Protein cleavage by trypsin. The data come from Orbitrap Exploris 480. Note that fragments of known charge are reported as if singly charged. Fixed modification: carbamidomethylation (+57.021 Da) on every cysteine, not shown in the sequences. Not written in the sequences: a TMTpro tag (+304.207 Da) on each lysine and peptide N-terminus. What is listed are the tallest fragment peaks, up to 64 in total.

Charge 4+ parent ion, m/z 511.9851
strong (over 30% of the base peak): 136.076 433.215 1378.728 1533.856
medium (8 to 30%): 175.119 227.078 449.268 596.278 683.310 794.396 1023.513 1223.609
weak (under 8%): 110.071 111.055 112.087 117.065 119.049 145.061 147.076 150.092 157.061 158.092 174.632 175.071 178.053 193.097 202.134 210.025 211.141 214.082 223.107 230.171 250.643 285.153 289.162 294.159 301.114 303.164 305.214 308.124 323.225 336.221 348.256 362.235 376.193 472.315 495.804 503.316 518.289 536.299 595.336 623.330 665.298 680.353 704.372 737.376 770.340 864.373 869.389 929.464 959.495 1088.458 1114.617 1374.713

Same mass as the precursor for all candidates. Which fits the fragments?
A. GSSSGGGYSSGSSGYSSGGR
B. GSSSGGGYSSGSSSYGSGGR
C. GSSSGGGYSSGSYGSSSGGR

B, peptide GSSSGGGYSSGSSSYGSGGR.

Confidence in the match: 99%
Fragment assignments:
  175.12 y1
  289.16 y3
  376.19 y4
  433.22 y5
  596.28 y6
  683.31 y7
  770.34 y8
  1088.46 y12
  362.24 b1
  449.27 b2
  536.30 b3
  623.33 b4
  680.35 b5
  737.38 b6
  794.40 b7
  158.09 y1-NH3
  665.30 y7-H2O
  518.29 b3-H2O
  595.34 a4
  117.07 int. SG-CO
  145.06 int. SG
  147.08 int. SS-CO
  157.06 int. SS-H2O
  175.07 int. SS
  308.12 int. GYS
  112.09 R-NH3 immonium
  136.08 Y immonium
  305.21 cleaved tag